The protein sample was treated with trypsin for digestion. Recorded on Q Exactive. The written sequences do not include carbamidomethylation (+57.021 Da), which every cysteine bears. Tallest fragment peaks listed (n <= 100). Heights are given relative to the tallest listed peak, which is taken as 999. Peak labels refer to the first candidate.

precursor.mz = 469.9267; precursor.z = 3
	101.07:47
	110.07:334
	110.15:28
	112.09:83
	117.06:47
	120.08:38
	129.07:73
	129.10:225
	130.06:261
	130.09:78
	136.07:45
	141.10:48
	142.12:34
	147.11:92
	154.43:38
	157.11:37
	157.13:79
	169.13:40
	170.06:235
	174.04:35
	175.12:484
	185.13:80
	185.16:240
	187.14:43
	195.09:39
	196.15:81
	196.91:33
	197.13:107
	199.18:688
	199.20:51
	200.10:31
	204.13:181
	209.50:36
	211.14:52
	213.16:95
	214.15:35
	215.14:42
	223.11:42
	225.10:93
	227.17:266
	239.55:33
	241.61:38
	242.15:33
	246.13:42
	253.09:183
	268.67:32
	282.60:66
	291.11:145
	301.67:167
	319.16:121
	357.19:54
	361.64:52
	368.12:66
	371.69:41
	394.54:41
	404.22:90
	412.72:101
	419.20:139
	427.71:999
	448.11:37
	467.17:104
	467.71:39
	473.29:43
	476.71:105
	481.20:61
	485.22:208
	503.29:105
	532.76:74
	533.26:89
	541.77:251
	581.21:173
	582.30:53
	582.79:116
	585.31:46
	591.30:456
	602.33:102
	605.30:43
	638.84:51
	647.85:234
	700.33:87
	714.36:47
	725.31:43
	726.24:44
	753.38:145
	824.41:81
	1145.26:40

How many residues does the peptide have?
Residue count: 12.

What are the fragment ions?
  175.12 y1
  473.29 y4
  602.33 y5
  301.67 y5^2+
  427.71 y7^2+
  485.22 y8^2+
  541.77 y9^2+
  591.30 y10^2+
  394.54 y10^3+
  647.85 y11^2+
  227.17 b2
  157.11 y1-H2O
  585.31 y5-NH3
  700.33 y6-NH3
  419.20 y7-NH3^2+
  476.71 y8-NH3^2+
  532.76 y9-H2O^2+
  533.26 y9-NH3^2+
  582.30 y10-H2O^2+
  582.79 y10-NH3^2+
  638.84 y11-H2O^2+
  199.18 a2
  185.16 int LV-CO
  213.16 int LV
  225.10 int DH-CO
  253.09 int DH
  368.12 int DHD
  481.20 int IDHD
  110.07 Imm-H
  112.09 Imm-R-NH3

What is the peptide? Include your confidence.
ILVIDHDEAARR 0.99